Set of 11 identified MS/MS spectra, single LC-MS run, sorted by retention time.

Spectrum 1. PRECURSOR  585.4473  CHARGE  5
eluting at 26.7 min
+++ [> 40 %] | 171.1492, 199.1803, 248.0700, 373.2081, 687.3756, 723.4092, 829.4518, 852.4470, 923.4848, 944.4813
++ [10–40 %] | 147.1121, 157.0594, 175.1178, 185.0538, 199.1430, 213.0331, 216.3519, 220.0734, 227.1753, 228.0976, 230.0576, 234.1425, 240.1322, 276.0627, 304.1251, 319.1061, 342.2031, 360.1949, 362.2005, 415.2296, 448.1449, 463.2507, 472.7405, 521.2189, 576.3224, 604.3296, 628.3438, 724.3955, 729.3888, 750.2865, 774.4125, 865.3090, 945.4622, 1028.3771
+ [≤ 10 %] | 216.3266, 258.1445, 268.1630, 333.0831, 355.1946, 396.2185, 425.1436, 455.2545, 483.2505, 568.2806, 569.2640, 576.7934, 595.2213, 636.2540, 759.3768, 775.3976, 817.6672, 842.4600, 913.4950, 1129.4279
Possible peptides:
* VVC[Carbamidomethyl]DGAYRPVC[Carbamidomethyl]AHDGHTYDNDC[Carbamidomethyl]WR - high
Protein match: Agrin (AGRN, A0A3Q1LTY7)
Position in protein: 421-444
Precursor neutral mass: 2922.200 Da
Fragment annotation:
175.1178	y1
521.2189	y3
636.2540	y4
750.2865	y5
865.3090	y6
1028.3771	y7
1129.4279	y8
199.1430	b2
171.1492	a2

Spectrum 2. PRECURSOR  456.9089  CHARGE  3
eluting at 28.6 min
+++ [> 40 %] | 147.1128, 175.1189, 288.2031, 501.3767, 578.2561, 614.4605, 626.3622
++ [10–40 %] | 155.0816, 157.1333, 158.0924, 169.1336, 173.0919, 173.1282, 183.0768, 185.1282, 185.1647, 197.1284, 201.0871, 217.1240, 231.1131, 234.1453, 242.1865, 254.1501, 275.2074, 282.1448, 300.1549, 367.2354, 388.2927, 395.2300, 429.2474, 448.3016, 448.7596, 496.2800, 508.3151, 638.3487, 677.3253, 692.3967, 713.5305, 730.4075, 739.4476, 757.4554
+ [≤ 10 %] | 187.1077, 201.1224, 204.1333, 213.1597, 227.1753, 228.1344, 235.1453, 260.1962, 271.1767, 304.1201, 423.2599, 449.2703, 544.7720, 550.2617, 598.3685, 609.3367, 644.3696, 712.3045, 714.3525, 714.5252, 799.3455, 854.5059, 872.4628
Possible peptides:
* YREEVPVYVSK - high
Protein match: Centromere/kinetochore protein zw10 homolog (ZW10, A0AAF6DLP6)
Position in protein: 715-725
Precursor neutral mass: 1367.705 Da
Fragment annotation:
147.1128	y1
234.1453	y2
496.2800	y4
692.3967	y6
578.2561	b4
677.3253	b5
550.2617	a4

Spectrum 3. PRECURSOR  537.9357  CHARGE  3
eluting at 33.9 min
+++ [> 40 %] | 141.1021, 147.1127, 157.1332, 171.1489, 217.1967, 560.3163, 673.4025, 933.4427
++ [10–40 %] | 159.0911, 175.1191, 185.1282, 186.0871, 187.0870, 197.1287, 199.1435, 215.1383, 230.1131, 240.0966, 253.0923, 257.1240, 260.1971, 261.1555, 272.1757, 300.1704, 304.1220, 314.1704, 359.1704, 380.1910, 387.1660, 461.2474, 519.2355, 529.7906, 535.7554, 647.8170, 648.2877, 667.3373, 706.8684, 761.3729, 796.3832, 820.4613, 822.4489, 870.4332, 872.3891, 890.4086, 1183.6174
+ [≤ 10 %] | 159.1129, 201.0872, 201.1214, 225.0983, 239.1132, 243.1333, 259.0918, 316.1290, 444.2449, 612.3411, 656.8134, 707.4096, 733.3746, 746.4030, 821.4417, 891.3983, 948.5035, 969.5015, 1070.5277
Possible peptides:
* LWELHHETEVYR - very high
Protein match: Fatty-acid amide hydrolase 1 (FAAH, A0AAA9SY52)
Position in protein: 444-455
Precursor neutral mass: 1610.785 Da
Fragment annotation:
175.1191	y1
667.3373	y5
796.3832	y6
933.4427	y7
535.7554	y8 2+
656.8134	y10 2+
300.1704	b2
647.8170	y10-H2O 2+
272.1757	a2
159.0911	imm W
Likely co-fragmented peptide: QGAFLVNTAR [z=2] - b2 186.0871, b3 257.1240, y4 461.2474, y5 560.3163, y6 673.4025

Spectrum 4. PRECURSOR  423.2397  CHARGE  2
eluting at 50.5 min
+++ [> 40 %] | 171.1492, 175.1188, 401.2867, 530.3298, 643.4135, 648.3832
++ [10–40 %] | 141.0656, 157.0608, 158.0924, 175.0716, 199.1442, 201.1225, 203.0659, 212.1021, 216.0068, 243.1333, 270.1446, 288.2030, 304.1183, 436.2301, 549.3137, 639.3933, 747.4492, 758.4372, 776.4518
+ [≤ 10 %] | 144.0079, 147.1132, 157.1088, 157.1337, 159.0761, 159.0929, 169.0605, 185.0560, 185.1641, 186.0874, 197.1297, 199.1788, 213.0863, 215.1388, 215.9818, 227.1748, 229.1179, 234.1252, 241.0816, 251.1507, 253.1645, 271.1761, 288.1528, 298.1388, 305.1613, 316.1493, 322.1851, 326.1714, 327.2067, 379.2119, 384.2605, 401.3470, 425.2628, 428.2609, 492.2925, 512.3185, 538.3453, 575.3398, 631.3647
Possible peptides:
* SDLELLR - very high
Precursor neutral mass: 844.465 Da
Fragment annotation:
175.1188	y1
288.2030	y2
401.2867	y3
530.3298	y4
643.4135	y5
758.4372	y6
203.0659	b2
316.1493	b3
157.1088	y1-H2O
158.0924	y1-NH3
271.1761	y2-NH3
384.2605	y3-NH3
512.3185	y4-H2O
185.0560	b2-H2O
298.1388	b3-H2O
175.0716	a2
288.1528	a3
Likely co-fragmented peptide: ANADDLQALHTLHLR [z=4] - b2 186.0874, y3 425.2628, y4 538.3453, y5 639.3933, y6 776.4518

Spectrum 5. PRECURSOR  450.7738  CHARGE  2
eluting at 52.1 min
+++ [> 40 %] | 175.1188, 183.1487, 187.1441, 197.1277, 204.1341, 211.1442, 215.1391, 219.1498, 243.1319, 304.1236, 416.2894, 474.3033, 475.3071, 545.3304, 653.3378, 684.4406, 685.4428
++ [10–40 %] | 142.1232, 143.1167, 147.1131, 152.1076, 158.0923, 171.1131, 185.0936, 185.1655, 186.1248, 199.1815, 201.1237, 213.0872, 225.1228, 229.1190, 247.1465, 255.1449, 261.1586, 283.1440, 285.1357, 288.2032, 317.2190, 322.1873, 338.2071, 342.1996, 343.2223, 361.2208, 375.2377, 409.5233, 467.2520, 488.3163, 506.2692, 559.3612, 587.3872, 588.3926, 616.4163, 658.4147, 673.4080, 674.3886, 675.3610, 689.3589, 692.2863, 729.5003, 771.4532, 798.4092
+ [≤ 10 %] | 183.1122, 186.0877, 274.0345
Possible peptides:
* ELLEVIGK - very high
Protein match: Ankyrin repeat and MYND domain-containing protein 2 (ANKMY2, Q0VCS9)
Position in protein: 15-22
Precursor neutral mass: 899.533 Da
Fragment annotation:
147.1131	y1
204.1341	y2
317.2190	y3
416.2894	y4
545.3304	y5
658.4147	y6
243.1319	b2
186.1248	y2-H2O
225.1228	b2-H2O
338.2071	b3-H2O
467.2520	b4-H2O
215.1391	a2

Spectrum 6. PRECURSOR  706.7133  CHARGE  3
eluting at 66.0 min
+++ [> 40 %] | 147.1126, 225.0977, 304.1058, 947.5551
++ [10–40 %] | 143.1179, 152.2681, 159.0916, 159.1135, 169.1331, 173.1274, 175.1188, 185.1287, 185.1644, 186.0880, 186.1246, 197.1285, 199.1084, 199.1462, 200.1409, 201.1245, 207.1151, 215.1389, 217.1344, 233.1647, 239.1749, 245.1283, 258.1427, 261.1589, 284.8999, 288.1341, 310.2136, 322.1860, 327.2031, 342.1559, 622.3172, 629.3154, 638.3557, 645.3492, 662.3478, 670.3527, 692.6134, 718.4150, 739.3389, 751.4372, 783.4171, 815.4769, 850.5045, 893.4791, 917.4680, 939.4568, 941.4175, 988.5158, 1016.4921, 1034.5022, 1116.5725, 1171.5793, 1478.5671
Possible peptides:
* KGTFLDLGDSHPVLYQSLK - high
Protein match: Ubiquitin-protein ligase E3A (UBE3A, A4IFN7)
Position in protein: 645-663
Precursor neutral mass: 2117.118 Da
Fragment annotation:
147.1126	y1
638.3557	y5
751.4372	y6
850.5045	y7
947.5551	y8
186.1246	b2
662.3478	b6
1034.5022	b10
1171.5793	b11
1016.4921	b10-H2O
310.2136	internal PVL

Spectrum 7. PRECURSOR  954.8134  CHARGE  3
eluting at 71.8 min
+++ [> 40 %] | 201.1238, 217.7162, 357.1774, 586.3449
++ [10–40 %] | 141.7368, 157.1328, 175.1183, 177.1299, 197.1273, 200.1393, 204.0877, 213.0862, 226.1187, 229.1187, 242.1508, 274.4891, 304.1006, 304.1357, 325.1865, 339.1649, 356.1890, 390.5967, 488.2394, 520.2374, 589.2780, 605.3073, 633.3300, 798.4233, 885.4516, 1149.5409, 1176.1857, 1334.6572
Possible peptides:
* DLQYITVSREELASGDSLSPDPWKR - high
Protein match: Afadin (AFDN, A0A3Q1M9W3)
Position in protein: 1456-1480
Precursor neutral mass: 2861.418 Da
Fragment annotation:
175.1183	y1
586.3449	y4
798.4233	y6
885.4516	y7
229.1187	b2
357.1774	b3
520.2374	b4
633.3300	b5
1334.6572	b11
339.1649	b3-H2O
201.1238	a2
213.0862	internal PD
242.1508	internal LQ

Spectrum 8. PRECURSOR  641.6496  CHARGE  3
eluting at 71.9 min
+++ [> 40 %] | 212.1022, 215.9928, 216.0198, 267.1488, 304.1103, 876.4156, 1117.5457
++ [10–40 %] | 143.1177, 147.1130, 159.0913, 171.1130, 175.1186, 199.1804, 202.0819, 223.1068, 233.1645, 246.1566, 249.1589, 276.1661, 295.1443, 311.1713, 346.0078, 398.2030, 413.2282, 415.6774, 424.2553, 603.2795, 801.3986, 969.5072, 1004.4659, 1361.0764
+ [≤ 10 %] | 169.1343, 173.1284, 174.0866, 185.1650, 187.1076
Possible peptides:
* FFNSPNVLQGFQMHTR - high
Protein match: MAP kinase-activating death domain protein (MADD, A0AAA9S059)
Position in protein: 496-511
Precursor neutral mass: 1921.927 Da
Fragment annotation:
175.1186	y1
276.1661	y2
413.2282	y3
876.4156	y7
1004.4659	y8
1117.5457	y9
295.1443	b2
267.1488	a2
311.1713	internal PNV
398.2030	internal SPNV
424.2553	internal PNVL

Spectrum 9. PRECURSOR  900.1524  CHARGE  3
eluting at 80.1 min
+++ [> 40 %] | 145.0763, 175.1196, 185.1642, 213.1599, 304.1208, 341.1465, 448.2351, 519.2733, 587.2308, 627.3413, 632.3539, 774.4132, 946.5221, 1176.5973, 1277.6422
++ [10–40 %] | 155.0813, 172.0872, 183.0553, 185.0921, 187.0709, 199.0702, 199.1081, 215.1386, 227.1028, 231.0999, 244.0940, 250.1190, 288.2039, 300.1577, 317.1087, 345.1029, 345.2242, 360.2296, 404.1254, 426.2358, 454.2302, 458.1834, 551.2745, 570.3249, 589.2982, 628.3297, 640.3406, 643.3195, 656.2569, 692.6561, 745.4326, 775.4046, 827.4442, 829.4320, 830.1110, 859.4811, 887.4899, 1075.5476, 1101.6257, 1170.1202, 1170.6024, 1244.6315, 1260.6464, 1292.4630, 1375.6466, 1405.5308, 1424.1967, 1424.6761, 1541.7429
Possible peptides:
* IVFPAAEDREQDLITIIGKEDAVR - high
Protein match: Vigilin (HDLBP, A0A3Q1NND0)
Position in protein: 761-784
Precursor neutral mass: 2697.435 Da
Fragment annotation:
175.1196	y1
345.2242	y3
589.2982	y5
774.4132	y7
887.4899	y8
1101.6257	y10
1170.1202	y21 2+
829.4320	y22 3+
213.1599	b2
360.2296	b3
185.1642	a2

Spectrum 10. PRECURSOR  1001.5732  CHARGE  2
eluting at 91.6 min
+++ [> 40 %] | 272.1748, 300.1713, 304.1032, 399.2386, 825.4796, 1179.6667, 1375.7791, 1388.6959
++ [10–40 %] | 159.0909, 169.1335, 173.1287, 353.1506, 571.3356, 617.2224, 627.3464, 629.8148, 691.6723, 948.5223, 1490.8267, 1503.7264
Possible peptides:
* WLVIDPVPASVPTQVVGPK - high
Protein match: Coiled-coil and C2 domain-containing protein 1A (CC2D1A, A0AAA9S628)
Position in protein: 836-854
Precursor neutral mass: 2001.132 Da
Fragment annotation:
825.4796	y8
1179.6667	y12
1490.8267	y15
300.1713	b2
399.2386	b3
627.3464	b5
1375.7791	b13
272.1748	a2
159.0909	imm W

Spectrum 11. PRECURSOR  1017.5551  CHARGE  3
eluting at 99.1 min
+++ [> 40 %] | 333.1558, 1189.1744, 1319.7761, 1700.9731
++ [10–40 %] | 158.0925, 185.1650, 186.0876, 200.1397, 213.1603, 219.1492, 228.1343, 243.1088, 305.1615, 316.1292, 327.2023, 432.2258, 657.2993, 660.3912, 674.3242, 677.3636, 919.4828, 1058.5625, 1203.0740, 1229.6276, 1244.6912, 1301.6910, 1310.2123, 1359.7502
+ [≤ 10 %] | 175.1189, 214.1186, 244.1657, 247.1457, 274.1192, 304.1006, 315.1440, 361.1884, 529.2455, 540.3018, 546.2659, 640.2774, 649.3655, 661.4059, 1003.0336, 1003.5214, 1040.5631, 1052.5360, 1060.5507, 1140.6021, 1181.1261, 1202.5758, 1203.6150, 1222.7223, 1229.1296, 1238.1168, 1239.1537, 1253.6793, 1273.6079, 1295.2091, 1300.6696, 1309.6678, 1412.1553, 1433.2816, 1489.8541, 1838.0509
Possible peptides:
* NAFVNQPTVELHPNGLPPSYTIILLFR - high
Precursor neutral mass: 3049.643 Da
Fragment annotation:
175.1189	y1
1222.7223	y10
1319.7761	y11
660.3912	y11 2+
1489.8541	y13
1700.9731	y15
1838.0509	y16
1189.1744	y21 2+
1310.2123	y23 2+
1359.7502	y24 2+
1433.2816	y25 2+
186.0876	b2
333.1558	b3
432.2258	b4
546.2659	b5
674.3242	b6
1244.6912	y22-NH3 2+
1301.6910	y23-NH3 2+
315.1440	b3-H2O
316.1292	b3-NH3
529.2455	b5-NH3
657.2993	b6-NH3
158.0925	a2
305.1615	a3
214.1186	internal VN
219.1492	internal FV-CO
243.1088	internal NQ
247.1457	internal FV
361.1884	internal FVN
540.3018	internal PTVEL
677.3636	internal PTVELH

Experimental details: Source species: Bos taurus. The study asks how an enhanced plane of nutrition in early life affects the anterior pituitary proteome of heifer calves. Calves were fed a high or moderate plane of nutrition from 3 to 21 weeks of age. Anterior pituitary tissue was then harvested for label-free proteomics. Experimental condition: material: anterior pituitary; time: 21 weeks of age. Digestion of the proteins employed trypsin. The peptide ions were fragmented by HCD; the mass spectrometer was Q Exactive HF.